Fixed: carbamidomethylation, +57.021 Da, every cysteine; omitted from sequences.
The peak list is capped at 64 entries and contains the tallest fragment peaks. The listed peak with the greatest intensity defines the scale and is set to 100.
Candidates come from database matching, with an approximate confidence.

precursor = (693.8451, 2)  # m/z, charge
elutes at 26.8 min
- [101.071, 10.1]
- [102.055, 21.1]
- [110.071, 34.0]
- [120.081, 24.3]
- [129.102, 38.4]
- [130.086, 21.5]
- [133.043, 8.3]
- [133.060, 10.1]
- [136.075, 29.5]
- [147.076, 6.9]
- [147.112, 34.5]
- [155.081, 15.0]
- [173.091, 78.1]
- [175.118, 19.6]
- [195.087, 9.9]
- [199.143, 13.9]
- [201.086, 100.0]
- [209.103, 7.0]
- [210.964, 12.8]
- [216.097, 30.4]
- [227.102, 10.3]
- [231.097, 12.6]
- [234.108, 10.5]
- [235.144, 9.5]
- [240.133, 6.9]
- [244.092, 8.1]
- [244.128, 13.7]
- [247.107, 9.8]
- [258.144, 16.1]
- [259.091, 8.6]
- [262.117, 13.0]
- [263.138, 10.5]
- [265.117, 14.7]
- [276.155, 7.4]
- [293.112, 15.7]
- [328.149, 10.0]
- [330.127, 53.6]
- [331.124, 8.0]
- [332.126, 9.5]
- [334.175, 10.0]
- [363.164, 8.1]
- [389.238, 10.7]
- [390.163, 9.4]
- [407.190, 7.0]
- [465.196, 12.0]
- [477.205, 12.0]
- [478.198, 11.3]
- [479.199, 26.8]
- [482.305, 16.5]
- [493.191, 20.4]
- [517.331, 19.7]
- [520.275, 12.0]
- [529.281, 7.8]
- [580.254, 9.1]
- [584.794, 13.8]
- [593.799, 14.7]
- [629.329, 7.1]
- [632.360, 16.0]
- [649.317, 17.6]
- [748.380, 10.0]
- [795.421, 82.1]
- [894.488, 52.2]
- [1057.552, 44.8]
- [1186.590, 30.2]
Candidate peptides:
#1 AEEYVYDKLEK, near certain, 99%
Mods: none; Formula: C63H95N13O22; Calculated monoisotopic mass: 1385.6715 Da; Mass error: +3.0 ppm; Matched intensity: 67%; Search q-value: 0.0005; Protein match: Endophilin-B1-like isoform X1 (LOC116304926, A0A6P8IU63); Location: 87-97; Measured neutral mass: 1385.676 Da; Order taken from the database: A1-E2
Fragment ions: [(102.055, "immonium E"), (129.102, "y1-H2O"), (130.086, "y1-NH3"), (136.075, "immonium Y"), (147.112, "y1"), (173.091, "a2"), (201.086, "b2"), (231.097, "internal EE-CO"), (235.144, "internal YV-CO"), (244.128, "internal DK"), (258.144, "y2-H2O"), (259.091, "internal EE"), (263.138, "internal YV"), (265.117, "internal EY-CO"), (276.155, "y2"), (293.112, "internal EY"), (330.127, "b3"), (389.238, "y3"), (407.190, "internal YDK"), (465.196, "a4"), (493.191, "b4"), (517.331, "y4"), (520.275, "y8-H2O(2+)"), (529.281, "y8(2+)"), (584.794, "y9-H2O(2+)"), (593.799, "y9(2+)"), (632.360, "y5"), (649.317, "y10-H2O(2+)"), (795.421, "y6"), (894.488, "y7"), (1057.552, "y8"), (1186.590, "y9")]

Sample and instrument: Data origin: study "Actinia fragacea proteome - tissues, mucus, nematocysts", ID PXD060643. The specimen is from Actinia fragacea. Conditions of this sample: extract: SDT buffer protein extract, trypsin digest. Digestion was done with trypsin. Data were collected on Q Exactive HF.